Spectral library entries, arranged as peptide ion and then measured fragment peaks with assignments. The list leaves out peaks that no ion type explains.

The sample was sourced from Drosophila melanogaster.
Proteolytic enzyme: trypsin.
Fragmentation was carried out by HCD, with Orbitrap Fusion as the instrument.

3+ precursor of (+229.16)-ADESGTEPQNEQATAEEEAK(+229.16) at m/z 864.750
155.081 56 int(AT-H2O)
173.092 40 int(AT)
198.124 39 int(PQ-CO)
226.082 43 int(NE-H2O)
226.118 227 int(PQ)
230.170 247 tag ion
244.093 51 int(NE)
301.207 52 b1
340.161 114 int(PQN)
354.140 39 int(QNE-H2O)
372.151 60 int(QNE)
376.275 319 y1
416.234 191 b2
447.312 341 y2
469.203 175 int(EPQN)
517.281 35 a3
545.276 131 b3
558.344 41 y3-H2O
576.355 265 y3
597.262 60 int(PQNEQ)
632.308 109 b4
687.387 41 y4-H2O
689.330 143 b5
705.398 268 y4
762.382 127 a6
772.366 136 b6-H2O
790.377 271 b6
816.430 69 y5-H2O
834.440 260 y5
891.425 274 a7
901.410 158 b7-H2O
905.477 220 y6
919.420 999 b7
1006.525 224 y7
1077.561 142 y8
1116.536 39 a9
1144.531 108 b9
1205.618 42 y9
1258.572 36 b10
1259.574 36 b10 M+1
1387.614 41 b11
1388.618 44 b11 M+1
Match confidence: 0.99

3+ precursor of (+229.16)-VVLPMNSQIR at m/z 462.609
158.093 40 y1-NH3
175.119 138 y1
201.106 71 int(PM-CO)
202.082 20 int(NS)
216.098 49 int(SQ)
229.101 28 int(PM)
230.170 130 tag ion
246.091 17 int(MN)
271.177 56 y2-NH3
288.203 51 y2
301.244 146 a1
312.130 24 int(NSQ-H2O)
329.239 503 b1
330.141 51 int(NSQ)
333.123 17 int(MNS)
343.144 30 int(PMN)
399.235 34 y3-NH3
400.312 113 a2
416.262 44 y3
423.220 10 y7++
428.307 999 b2
430.175 12 int(PMNS)
485.284 12 y4-H2O
486.268 17 y4-NH3
503.294 174 y4
513.397 87 a3
541.391 997 b3
599.327 38 y5-H2O
600.310 102 y5-NH3
617.337 466 y5
638.445 14 b4
730.368 15 y6-H2O
731.351 77 y6-NH3
741.491 11 a5
748.378 209 y6
769.486 26 b5
827.421 10 y7-H2O
828.404 51 y7-NH3
845.432 119 y7
Match confidence: 0.99

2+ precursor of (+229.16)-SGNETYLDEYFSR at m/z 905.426
120.081 133 imm. F
136.076 359 imm. Y
158.092 111 y1-NH3
175.119 350 y1
229.118 44 int(LD)
230.170 605 tag ion
235.107 49 int(FS)
245.076 88 int(DE)
245.124 165 y2-NH3
262.151 92 y2
265.118 79 int(TY)
289.207 120 a1
293.113 66 int(EY)
317.202 159 b1
358.161 50 int(LDE)
374.223 90 b2
392.181 46 int(YLD)
392.192 121 y3-NH3
408.139 55 int(DEY)
409.219 67 y3
460.271 89 a3
488.266 173 b3
555.255 48 y4-NH3
572.282 379 y4
589.314 186 a4
617.309 334 b4
683.314 104 y5-H2O
690.361 91 a5
700.346 123 b5-H2O
701.324 999 y5
718.356 409 b5
799.323 44 y6-NH3
816.351 107 y6
853.425 127 a6
863.409 62 b6-H2O
881.419 393 b6
896.422 86 p-H2O++
896.921 109 p-NH3++
929.435 68 y7
994.503 134 b7
1092.499 138 y8
1109.530 518 b8
1193.545 173 y9
1210.577 43 a9
1238.572 269 b9
1322.588 61 y10
1401.633 60 b10
1493.651 82 y12
Match confidence: 0.99

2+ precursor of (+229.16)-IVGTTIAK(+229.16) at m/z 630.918
230.170 999 tag ion
315.259 401 a1
343.254 633 b1
376.276 383 y1
414.328 61 a2
442.323 278 b2
447.313 358 y2
499.344 125 b3
560.397 150 y3
572.397 47 a4
582.381 14 b4-H2O
600.392 132 b4
621.914 73 p-H2O++
661.445 156 y4
673.445 34 a5
683.429 74 b5-H2O
701.440 216 b5
762.493 98 y5
786.529 35 a6
796.514 61 b6-H2O
801.504 21 y6-H2O
814.524 137 b6
819.515 414 y6
885.562 116 b7
900.573 25 y7-H2O
918.583 466 y7
Match confidence: 0.99

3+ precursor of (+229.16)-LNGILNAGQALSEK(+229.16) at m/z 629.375
158.092 52 int(NA-CO)
183.113 33 int(LS-H2O)
186.087 196 int(NA)
200.103 34 int(QA)
201.123 43 int(LS)
228.134 167 int(LN)
230.170 281 tag ion
243.109 29 int(NAG)
257.124 104 int(AGQ)
299.171 39 int(LNA)
315.259 26 a1
343.254 60 b1
371.167 29 int(NAGQ)
376.275 428 y1
457.297 67 b2
487.307 45 y2-H2O
505.318 331 y2
514.318 337 b3
574.340 47 y3-H2O
592.350 999 y3
599.407 210 a4
610.380 48 b4-NH3
627.402 861 b4
687.423 33 y4-H2O
705.434 460 y4
712.491 29 a5
740.486 492 b5
776.471 250 y5
826.534 32 a6
854.529 344 b6
904.530 36 y6
925.566 115 b7
961.551 51 y7
965.560 26 b8-NH3
982.588 164 b8
1110.646 48 b9
1111.649 54 b9 M+1
Match confidence: 0.99